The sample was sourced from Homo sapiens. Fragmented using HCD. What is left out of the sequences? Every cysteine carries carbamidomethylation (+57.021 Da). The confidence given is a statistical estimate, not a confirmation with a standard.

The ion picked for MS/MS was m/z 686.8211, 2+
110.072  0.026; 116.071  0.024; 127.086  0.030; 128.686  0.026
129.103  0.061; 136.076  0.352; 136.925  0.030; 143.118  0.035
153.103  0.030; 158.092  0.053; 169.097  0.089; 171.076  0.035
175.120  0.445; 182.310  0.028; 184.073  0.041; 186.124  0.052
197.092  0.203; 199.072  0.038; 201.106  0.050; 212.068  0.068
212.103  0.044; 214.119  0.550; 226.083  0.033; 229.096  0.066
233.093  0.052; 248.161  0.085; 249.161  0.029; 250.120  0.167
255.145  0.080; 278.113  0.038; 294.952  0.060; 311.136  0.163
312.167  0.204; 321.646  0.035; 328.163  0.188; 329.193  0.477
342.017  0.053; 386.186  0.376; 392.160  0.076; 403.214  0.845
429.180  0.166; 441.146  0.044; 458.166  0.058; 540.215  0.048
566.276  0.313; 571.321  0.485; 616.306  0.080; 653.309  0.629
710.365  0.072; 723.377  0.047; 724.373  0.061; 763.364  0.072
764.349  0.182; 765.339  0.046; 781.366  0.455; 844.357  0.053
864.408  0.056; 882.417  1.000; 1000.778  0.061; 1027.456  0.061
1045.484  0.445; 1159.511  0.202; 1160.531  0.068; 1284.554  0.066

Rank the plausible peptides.
1. VNNYTQSYPMR: 99%

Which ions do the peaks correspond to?
175.120 is y1 +R, 403.214 is y3 +PM, 566.276 is y4 +Y, 653.309 is y5 +S, 781.366 is y6 +Q, 882.417 is y7 +T, 1045.484 is y8 +Y, 1159.511 is y9 +N, 214.119 is b2 +VN, 328.163 is b3 +N, 158.092 is y1-NH3, 386.186 is y3-NH3, 763.364 is y6-H2O, 764.349 is y6-NH3, 864.408 is y7-H2O, 197.092 is b2-NH3, 311.136 is b3-NH3, 186.124 is a2, 250.120 is int(NY-CO), 278.113 is int(NY), 392.160 is int(NNY), 136.076 is immonium Y

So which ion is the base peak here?
It is y7 at m/z 882.417: the last 7 residues (TQSYPMR), charge 1+.

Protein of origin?
Reversion-inducing cysteine-rich protein with Kazal motifs (RECK, O95980), residues 198 to 208.